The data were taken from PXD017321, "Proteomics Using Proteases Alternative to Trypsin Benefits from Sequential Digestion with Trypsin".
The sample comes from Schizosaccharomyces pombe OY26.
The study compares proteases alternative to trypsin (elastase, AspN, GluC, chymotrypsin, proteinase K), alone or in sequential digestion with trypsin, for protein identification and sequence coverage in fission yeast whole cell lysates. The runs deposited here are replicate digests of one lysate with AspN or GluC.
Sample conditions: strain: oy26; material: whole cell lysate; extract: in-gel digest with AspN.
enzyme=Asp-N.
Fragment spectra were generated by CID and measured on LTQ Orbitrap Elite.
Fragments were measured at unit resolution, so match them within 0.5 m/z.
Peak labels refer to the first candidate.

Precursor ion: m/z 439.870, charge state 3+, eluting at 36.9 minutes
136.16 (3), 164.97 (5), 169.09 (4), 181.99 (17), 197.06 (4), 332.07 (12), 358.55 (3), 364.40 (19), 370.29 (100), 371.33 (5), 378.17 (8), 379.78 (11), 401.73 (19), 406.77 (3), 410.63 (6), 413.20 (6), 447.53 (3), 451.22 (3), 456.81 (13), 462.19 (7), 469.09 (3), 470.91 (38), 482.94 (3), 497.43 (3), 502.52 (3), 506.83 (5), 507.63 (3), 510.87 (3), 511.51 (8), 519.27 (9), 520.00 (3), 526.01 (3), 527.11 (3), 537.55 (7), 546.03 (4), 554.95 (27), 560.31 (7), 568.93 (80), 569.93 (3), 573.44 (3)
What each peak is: 181.99 -> y1, 378.17 -> y3, 573.44 -> y10^2, 401.73 -> y11^3, 470.91 -> b9^2, 568.93 -> b11^2, 379.78 -> b11^3, 519.27 -> b10^2 or b6-18, 136.16 -> immonium Y
Putative IDs:
- DGAHGVHEHPVY: 0.99
Elemental formula: C58H80N18O18 | Bond coverage: 4 of 11 | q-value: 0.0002 | Protein's organism: Schizosaccharomyces pombe